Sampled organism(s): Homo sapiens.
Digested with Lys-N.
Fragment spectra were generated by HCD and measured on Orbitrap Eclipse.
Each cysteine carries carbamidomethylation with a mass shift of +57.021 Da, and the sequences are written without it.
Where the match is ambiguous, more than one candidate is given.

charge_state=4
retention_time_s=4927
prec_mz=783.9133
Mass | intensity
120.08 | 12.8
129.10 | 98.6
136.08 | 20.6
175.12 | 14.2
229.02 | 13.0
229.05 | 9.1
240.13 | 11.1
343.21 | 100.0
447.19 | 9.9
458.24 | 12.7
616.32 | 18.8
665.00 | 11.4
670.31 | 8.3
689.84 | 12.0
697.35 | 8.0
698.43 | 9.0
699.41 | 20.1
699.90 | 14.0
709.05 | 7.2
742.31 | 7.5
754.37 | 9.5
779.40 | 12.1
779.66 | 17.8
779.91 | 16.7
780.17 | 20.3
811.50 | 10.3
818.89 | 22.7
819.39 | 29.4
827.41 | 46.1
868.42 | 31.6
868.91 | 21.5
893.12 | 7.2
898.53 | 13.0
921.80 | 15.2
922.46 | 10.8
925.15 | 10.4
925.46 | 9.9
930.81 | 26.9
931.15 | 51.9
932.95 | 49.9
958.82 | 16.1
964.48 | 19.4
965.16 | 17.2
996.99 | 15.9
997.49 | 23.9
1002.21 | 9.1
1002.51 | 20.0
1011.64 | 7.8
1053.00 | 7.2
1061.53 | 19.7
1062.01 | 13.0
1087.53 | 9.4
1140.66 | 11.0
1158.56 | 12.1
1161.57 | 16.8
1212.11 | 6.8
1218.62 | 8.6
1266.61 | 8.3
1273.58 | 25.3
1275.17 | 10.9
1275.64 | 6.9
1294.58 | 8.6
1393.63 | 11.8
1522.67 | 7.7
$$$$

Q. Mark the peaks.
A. 175.12 y1 +R; 343.21 y3 +PA; 458.24 y4 +D; 670.31 y6 +PD; 1087.53 y9 +NFR; 689.84 y11(2+) +YK; 754.37 y12(2+) +E; 818.89 y13(2+) +E; 868.42 y14(2+) +V; 932.95 y15(2+) +E; 996.99 y16(2+) +K; 665.00 y16(3+); 1061.53 y17(2+) +E; 1161.57 y19(2+) +SI; 921.80 y23(3+); 964.48 y24(3+) +Q; 698.43 b6; 811.50 b7 +L; 898.53 b8 +S; 1011.64 b9 +I; 1140.66 b10 +E; 699.41 b12(2+) +KE; 930.81 b23(3+); 1053.00 y17-NH3(2+); 779.40 p-H2O(4+); 779.66 p-NH3(4+); 120.08 imm F; 136.08 imm Y; 779.91 p-NH3(4+) iso1; 931.15 b23(3+) iso1; 997.49 y16(2+) iso1

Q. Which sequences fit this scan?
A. KLQSQLLSIEKEVEEYKNFRPDDPAR
Est. probability: 0.99

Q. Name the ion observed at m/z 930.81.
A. At m/z 930.81 the ion is b23(3+), which denotes the first 23 residues (KLQSQLLSIEKEVEEYKNFRPDD), charge 3+.

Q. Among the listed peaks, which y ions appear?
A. y1, y3, y4, y6, y9, y11, y12, y13, y14, y15, y16, y17, y19, y23 and y24.

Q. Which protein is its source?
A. Dynamin-1 (DNM1, Q05193), residues 299 to 324.